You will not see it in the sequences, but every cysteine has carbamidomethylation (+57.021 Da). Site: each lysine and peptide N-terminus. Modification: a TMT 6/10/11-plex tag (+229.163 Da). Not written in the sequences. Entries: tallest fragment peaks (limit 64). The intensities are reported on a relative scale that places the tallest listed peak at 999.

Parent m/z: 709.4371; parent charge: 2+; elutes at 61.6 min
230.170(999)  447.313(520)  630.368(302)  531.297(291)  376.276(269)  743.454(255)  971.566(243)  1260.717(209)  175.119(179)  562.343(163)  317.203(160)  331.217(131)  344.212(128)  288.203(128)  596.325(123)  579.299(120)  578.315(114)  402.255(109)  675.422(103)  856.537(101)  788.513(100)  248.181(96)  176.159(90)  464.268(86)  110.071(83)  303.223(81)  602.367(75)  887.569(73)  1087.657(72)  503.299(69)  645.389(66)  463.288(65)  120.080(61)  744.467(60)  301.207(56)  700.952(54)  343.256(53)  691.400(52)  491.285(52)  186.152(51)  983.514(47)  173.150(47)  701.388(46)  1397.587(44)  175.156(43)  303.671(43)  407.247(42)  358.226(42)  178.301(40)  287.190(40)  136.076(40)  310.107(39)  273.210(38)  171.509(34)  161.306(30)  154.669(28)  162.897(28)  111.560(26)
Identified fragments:
m/z 376.276: y1 +K
m/z 447.313: y2 +A
m/z 562.343: y3 +D
m/z 675.422: y4 +L
m/z 788.513: y5 +L
m/z 887.569: y6 +V
m/z 1087.657: y8 +AE
m/z 331.217: b1 +T
m/z 402.255: b2 +A
m/z 531.297: b3 +E
m/z 630.368: b4 +V
m/z 743.454: b5 +L
m/z 856.537: b6 +L
m/z 971.566: b7 +D
m/z 303.223: a1
m/z 503.299: a3
m/z 230.170: tag ion
Proposed peptide: TAEVLLDAK (prob. 99%)
Mods: only the fixed ones; Precursor error: +0.2 ppm; Matched intensity: 58%; Backbone bonds with an ion: 8 of 8; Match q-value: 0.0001; Taxon: Mus musculus

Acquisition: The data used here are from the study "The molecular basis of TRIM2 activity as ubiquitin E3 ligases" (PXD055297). Species in the dataset: Homo sapiens and Mus musculus. Conditions of this sample: method: TMT isobaric labelling, high pH reversed-phase fractionation, nanoLC-MS/MS DDA; fraction: fraction 11. The proteins had been digested by trypsin. Peptides were fragmented with HCD.